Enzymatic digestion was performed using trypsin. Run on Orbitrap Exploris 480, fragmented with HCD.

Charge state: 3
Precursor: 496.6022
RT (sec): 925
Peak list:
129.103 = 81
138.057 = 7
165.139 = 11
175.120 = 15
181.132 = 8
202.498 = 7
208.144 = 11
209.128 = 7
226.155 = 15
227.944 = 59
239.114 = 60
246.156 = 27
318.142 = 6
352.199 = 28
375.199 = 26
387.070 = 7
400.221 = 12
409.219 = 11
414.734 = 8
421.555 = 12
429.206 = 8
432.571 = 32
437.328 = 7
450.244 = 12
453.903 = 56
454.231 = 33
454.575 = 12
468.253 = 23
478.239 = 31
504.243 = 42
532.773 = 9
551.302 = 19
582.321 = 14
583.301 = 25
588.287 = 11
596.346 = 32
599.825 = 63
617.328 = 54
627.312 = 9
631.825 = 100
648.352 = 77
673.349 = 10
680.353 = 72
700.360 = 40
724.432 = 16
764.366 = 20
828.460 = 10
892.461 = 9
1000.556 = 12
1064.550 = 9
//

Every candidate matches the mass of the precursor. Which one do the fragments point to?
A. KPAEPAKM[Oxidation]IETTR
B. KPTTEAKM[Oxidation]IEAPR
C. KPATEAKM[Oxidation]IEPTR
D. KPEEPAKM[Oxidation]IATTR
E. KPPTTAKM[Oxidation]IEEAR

E, KPPTTAKM[Oxidation]IEEAR.

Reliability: almost certain
Labelled peaks: 175.120 y1 | 208.144 b2-H2O | 209.128 b2-NH3 | 226.155 b2 | 246.156 y2 | 375.199 y3 | 421.555 y11^3+ | 453.903 y12^3+ | 504.243 y4 | 532.773 y9^2+ | 551.302 y10-CH4SO^2+ | 583.301 y10^2+ | 596.346 b6 | 599.825 y11-CH4SO^2+ | 617.328 y5 | 631.825 y11^2+ | 648.352 y12-CH4SO^2+ | 680.353 y12^2+ | 700.360 y6-CH4SO | 724.432 b7 | 764.366 y6 | 828.460 y7-CH4SO | 892.461 y7 | 1064.550 y9